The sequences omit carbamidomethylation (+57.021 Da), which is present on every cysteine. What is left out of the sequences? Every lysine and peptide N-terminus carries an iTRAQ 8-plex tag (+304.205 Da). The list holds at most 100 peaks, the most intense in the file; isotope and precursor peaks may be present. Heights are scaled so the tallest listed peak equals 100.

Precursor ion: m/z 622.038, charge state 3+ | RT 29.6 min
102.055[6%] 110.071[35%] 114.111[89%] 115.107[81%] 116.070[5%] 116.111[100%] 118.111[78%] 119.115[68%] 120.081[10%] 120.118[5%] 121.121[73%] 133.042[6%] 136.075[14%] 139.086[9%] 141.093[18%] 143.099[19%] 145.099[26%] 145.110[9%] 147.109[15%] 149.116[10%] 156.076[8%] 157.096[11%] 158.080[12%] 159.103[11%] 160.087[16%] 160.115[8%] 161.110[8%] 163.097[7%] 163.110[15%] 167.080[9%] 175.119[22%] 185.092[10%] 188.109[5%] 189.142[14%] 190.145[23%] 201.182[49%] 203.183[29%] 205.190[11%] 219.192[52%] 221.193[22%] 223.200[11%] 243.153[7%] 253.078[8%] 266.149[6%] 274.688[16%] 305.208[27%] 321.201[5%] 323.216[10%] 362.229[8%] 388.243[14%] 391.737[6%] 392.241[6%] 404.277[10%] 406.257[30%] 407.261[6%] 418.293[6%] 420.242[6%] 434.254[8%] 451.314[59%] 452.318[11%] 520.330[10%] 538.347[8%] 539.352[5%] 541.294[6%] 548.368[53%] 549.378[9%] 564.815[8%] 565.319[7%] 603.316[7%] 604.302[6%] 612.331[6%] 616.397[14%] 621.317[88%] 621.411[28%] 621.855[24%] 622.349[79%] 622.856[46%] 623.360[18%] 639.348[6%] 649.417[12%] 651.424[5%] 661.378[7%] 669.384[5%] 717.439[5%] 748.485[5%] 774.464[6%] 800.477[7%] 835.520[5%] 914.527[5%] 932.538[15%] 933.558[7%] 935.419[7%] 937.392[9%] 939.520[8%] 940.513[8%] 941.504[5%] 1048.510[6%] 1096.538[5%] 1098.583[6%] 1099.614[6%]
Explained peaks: {"114.11": "reporter", "115.11": "reporter", "116.11": "reporter", "118.11": "reporter", "119.12": "reporter", "120.12": "reporter", "121.12": "reporter", "274.69": "y2^2+", "406.26": "b1", "407.26": "b1 iso1", "451.31": "y1", "452.32": "y1 iso1", "548.37": "y2", "616.40": "b3", "649.42": "y3", "717.44": "b4", "748.49": "y4", "800.48": "b5-H2O", "835.52": "y5", "914.53": "b6-H2O", "932.54": "b6", "1099.61": "b8-NH3"}
Proposed sequence: TPITTNPSVTPK
ID confidence: very strong
Mods: only the fixed ones
Theoretical neutral mass: 1863.0927 Da
Intensity explained: 40%
Backbone bonds with an ion: 9 of 11
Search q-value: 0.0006
Source protein: Uncharacterized protein (C7M84_016820, A0A423U9E9)
Protein positions: 229-240
Organism: Penaeus vannamei
Observed mass: 1863.092 Da

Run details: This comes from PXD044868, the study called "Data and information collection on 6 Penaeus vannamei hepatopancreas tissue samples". The sample under study is from Penaeus vannamei. Sample conditions: material: hepatopancreas; treatment: white spot syndrome virus infection; time: 12 h post infection. enzyme=trypsin. Spectra from Q Exactive HF.